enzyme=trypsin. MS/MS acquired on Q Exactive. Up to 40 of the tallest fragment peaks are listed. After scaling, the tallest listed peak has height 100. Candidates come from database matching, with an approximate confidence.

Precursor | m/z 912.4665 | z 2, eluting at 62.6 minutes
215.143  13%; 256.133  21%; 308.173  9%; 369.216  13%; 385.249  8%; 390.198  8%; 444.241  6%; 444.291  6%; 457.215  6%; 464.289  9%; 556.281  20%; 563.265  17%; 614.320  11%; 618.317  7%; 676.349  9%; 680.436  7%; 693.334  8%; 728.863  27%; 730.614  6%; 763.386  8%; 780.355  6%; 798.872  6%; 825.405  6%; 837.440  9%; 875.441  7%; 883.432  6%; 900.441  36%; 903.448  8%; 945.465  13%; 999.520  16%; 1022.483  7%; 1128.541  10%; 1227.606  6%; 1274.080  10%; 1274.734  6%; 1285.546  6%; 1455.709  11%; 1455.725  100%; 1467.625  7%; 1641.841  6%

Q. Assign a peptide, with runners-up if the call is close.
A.
- [Acetyl]-AAAIPMVEVHSIETGEK: confident

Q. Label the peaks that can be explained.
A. 256.133 -> b3; 369.216 -> b4; 556.281 -> internal PMVEV; 563.265 -> y5; 614.320 -> y11^2; 676.349 -> y6; 693.334 -> internal PMVEVH; 763.386 -> y7; 825.405 -> b8; 883.432 -> y8-NH3; 900.441 -> y8; 903.448 -> parent-H2O^2; 999.520 -> y9; 1128.541 -> y10; 1227.606 -> y11; 1455.709 -> y13

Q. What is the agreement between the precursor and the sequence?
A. The calculated m/z equals 912.4640; accordingly, the error equals +2.7 ppm.

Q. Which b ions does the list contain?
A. b3, b4 and b8.

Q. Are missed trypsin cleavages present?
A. None.

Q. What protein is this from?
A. Large ribosomal subunit protein uL4 C-terminal domain-containing protein (CHLRE_09g397697v5, A8J0I0), residues 2 to 18.